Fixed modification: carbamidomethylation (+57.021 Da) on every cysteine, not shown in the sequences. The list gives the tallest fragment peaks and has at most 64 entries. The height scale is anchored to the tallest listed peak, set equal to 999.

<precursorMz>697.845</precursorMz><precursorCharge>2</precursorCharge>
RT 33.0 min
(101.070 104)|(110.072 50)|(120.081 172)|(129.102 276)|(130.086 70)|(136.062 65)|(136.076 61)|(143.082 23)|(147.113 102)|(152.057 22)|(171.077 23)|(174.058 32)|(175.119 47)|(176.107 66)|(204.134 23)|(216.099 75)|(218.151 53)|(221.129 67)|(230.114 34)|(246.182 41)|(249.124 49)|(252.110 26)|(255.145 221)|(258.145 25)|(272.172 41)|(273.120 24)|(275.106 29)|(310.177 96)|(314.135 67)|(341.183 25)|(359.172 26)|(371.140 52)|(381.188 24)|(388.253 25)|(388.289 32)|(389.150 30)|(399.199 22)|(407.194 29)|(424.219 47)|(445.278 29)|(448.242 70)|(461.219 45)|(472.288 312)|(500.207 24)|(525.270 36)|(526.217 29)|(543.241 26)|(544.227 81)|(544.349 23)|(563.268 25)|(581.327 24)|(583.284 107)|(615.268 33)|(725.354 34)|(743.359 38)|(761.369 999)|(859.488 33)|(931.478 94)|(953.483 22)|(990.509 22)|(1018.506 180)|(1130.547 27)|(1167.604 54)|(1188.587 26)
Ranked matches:
- FTQSGIPTDTEAK, 99%
Calculated monoisotopic mass: 1393.6725 Da | Matched intensity: 57% | Cleavages seen: 8 of 12 | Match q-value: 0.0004 | Observed mass: 1393.675 Da | Stretches of unproven order: F1-T2, G5-I6, P7-T8, T10-E11
Assignments: 101.070 -> imm(Q), 120.081 -> imm(F), 129.102 -> y1-H2O, 130.086 -> y1-NH3, 147.113 -> y1, 216.099 -> int(QS), 218.151 -> y2, 221.129 -> a2, 230.114 -> int(TQ), 249.124 -> b2, 258.145 -> int(SGI), 273.120 -> int(QSG), 314.135 -> int(PTD), 359.172 -> b3-H2O, 381.188 -> y7^2, 448.242 -> y4, 544.227 -> int(PTDTE), 563.268 -> y5, 615.268 -> int(PTDTEA), 743.359 -> y7-H2O, 761.369 -> y7, 931.478 -> y9, 1018.506 -> y10

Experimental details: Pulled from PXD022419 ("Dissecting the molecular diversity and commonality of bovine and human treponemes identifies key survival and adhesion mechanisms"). Sample details: organism: Treponema phagedenis; material: cell pellet. The digest was prepared with trypsin. The measurements were made on Q Exactive.